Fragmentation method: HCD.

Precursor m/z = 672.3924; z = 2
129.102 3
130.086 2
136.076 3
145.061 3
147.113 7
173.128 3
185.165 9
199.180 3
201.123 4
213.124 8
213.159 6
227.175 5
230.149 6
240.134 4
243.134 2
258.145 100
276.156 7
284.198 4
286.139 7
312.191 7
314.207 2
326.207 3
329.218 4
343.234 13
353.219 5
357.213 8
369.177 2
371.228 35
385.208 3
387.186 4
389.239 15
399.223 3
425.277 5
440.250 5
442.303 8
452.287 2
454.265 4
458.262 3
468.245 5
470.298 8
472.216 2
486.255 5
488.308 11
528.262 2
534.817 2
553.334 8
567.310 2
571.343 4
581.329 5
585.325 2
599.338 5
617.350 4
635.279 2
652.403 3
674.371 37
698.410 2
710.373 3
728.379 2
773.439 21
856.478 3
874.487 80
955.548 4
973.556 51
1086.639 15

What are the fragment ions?
147.113 is y1, 276.156 is y2, 389.239 is y3, 488.308 is y4, 617.350 is y5, 674.371 is y6, 773.439 is y7, 874.487 is y8, 973.556 is y9, 1086.639 is y10, 145.061 is b2, 258.145 is b3, 371.228 is b4, 470.298 is b5, 571.343 is b6, 856.478 is b9, 955.548 is b10, 129.102 is y1-H2O, 130.086 is y1-NH3, 599.338 is y5-H2O, 534.817 is y10-H2O²⁺, 240.134 is b3-H2O, 353.219 is b4-H2O, 452.287 is b5-H2O, 553.334 is b6-H2O, 652.403 is b7-H2O, 230.149 is a3, 343.234 is a4, 442.303 is a5, 173.128 is internal VT-CO, 185.165 is internal LV-CO, 199.180 is internal LL-CO, 201.123 is internal VT, 213.159 is internal LV, 227.175 is internal LL, 243.134 is internal LE, 284.198 is internal GLL, 286.139 is internal VGE, 314.207 is internal LVT, 357.213 is internal VTVG, 385.208 is internal VGEV, 387.186 is internal TVGE, 399.223 is internal GEVL

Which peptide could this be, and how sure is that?
SGLLVTVGEVLEK - secure

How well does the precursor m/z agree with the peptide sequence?
Theoretical m/z = 672.3927, thus error = -0.4 ppm.

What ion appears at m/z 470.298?
Peak at m/z 470.298, assigned b5: the first 5 residues (SGLLV), charge 1+.